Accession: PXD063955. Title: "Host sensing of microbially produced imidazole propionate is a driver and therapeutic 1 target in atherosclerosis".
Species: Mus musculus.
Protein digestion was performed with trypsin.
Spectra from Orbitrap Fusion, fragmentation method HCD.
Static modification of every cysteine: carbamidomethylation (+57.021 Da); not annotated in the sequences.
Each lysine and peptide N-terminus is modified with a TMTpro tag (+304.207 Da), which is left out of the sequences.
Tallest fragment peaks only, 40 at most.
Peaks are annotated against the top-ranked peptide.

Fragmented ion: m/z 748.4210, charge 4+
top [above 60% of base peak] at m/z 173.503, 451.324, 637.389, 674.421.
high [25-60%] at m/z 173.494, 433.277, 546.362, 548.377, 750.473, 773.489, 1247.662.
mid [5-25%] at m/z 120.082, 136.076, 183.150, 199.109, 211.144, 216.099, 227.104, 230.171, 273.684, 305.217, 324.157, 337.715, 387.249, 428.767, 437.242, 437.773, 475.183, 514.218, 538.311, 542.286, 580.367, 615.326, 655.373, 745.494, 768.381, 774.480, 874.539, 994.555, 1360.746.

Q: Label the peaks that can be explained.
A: y1 at 451.324, y2 at 580.367, y3 at 637.389, y4 at 750.473, b1 at 433.277, b2 at 546.362, b3 at 674.421, b4 at 773.489, b5 at 874.539, b9 at 1247.662, b10 at 1360.746, a4 at 745.494, int IP-CO at 183.150, int PE-CO at 199.109, int IP at 211.144, int TN at 216.099, int PE at 227.104, int PEP at 324.157, int IPEP at 437.242, int PITTE at 542.286, int PITTEI at 655.373, cleaved tag at 305.217

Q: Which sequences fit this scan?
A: QLQVTNSGDIPEPITTEILGEK
ID confidence: very strong, 99%
Alternatives: none in contention